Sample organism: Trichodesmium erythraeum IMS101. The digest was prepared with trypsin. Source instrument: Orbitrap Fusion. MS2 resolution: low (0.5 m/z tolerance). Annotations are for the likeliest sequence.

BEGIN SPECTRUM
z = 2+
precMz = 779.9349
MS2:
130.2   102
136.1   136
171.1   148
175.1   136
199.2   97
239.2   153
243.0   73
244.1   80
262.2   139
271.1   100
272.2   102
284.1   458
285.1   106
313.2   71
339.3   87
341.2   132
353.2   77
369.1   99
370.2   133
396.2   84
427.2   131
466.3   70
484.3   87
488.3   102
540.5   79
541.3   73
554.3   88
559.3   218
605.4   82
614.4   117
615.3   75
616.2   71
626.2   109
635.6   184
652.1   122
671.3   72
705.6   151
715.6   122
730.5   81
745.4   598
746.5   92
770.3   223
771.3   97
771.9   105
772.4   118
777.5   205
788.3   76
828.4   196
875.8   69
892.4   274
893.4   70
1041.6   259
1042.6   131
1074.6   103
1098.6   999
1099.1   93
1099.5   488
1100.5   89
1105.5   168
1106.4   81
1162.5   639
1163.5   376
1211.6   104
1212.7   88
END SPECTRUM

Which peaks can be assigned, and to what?
1162.5 (y12) | 745.4 (y7) | 284.1 (b3) | 1163.5 (y12 isotope) | 892.4 (y8) | 559.3 (y5) | 1105.5 (y11) | 171.1 (b2) | 262.2 (y2) | 175.1 (y1) | 488.3 (y4) | 746.5 (y7 isotope) | 1106.4 (y11 isotope) | 244.1 (y2-18) | 541.3 (y5-18) | 671.3 (y6-17) | 893.4 (y8 isotope)

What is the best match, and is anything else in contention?
LGLIGGGVM[Oxidation]GEALLSR
Chance of being right: 99%

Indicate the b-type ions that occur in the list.
b2 and b3.

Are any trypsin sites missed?
None were missed.

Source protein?
Pyrroline-5-carboxylate reductase (proC, Q10V93), residues 6 to 21.

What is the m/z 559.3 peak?
mz=559.3; ion=y5; description=the last 5 residues (ALLSR), charge 1+